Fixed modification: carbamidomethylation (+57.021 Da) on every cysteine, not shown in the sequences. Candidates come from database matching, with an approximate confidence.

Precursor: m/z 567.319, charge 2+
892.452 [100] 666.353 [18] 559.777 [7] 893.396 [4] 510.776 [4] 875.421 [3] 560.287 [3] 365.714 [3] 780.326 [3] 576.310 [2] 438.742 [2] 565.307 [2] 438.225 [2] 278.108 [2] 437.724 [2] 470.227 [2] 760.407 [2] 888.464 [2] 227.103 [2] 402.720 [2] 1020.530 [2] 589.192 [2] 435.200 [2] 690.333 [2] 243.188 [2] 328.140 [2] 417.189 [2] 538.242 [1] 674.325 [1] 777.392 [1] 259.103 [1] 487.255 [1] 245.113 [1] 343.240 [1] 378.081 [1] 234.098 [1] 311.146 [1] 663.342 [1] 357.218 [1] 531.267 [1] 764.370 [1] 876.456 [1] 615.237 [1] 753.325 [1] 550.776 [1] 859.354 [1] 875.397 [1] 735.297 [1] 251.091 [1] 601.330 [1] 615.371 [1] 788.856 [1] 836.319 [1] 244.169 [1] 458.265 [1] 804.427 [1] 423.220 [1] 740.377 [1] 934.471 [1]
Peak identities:
565.307 y4
666.353 y5 +T
892.452 y7 +PE
1020.530 y8 +K
510.776 y8(2+)
435.200 y3-NH3
777.392 y6-H2O
875.421 y7-NH3
437.724 y7-H2O(2+)
227.103 int. PE
438.225 y7-H2O(2+) M+1
Candidates, best first:
1. LKPETINYR [0.95]
Formula: C51H84N14O15
Specificity: one end was not made by the enzyme
Stretches of unproven order: P3-E4, I6-R9

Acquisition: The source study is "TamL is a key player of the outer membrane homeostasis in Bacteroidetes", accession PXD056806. The analysed material came from Flavobacterium johnsoniae. The sample: medium: CYE medium. Enzymatic digestion was performed using trypsin. Instrument of acquisition: timsTOF Pro.